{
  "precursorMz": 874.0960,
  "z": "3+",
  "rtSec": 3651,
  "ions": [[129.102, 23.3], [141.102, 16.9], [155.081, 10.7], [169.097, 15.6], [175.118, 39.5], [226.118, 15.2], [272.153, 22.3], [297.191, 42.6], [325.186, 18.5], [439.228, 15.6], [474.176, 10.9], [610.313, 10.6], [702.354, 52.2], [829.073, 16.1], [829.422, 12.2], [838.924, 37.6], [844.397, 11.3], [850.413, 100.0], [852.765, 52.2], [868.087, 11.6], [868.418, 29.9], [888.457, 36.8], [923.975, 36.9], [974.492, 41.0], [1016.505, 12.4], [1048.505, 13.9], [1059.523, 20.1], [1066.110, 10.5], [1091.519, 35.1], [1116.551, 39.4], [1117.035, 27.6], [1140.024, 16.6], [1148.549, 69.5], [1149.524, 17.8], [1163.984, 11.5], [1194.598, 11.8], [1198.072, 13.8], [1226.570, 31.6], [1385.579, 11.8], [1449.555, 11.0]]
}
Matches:
* APGVNSM[Oxidation]TAVSSVPSGPPVGGPDRPDR | 90%
Molecular formula: C109H178N34O39S
Monoisotopic mass: 2619.2711 Da
Precursor mass error: -1.9 ppm
Bond coverage: 13 of 26
Source protein: CTLH domain-containing protein (AXG93_392s1340, A0A176WRY7)
Precursor neutral mass: 2619.266 Da
Marked peaks: {"a2": 141.102, "internal PG": 155.081, "b2": 169.097, "y1": 175.118, "b3": 226.118, "y4(2+)": 272.153, "a4": 297.191, "b4": 325.186, "b5": 439.228, "y12(2+)": 610.313, "y14(2+)": 702.354, "y17(2+)": 838.924, "y26(3+)": 850.413, "parent-CH4SO(3+)": 852.765, "parent-H2O(3+)": 868.087, "parent-NH3(3+)": 868.418, "y18(2+)": 888.457, "y19(2+)": 923.975, "y20(2+)": 974.492, "y10-NH3": 1048.505, "y22-CH4SO(2+)": 1059.523, "y22(2+)": 1091.519, "y23-CH4SO(2+)": 1116.551, "y23(2+)": 1148.549, "y24(2+)": 1198.072}

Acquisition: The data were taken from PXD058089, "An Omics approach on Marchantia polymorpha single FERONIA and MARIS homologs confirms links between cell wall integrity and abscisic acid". Species of origin: Marchantia polymorpha. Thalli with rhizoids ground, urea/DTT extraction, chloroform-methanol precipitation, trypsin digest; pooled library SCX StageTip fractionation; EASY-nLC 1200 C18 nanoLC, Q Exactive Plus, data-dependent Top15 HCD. Sample conditions: run type: fraction series; material: thallus with rhizoids; pooled conditions: Tak-1, Tak-2, Mpfer-1, Mpmri-1; extract: strong cation exchange fractionation; fraction: SCX fraction 7. Enzymatic digestion was performed using trypsin. Note that the data were acquired on Q Exactive Plus with HCD fragmentation.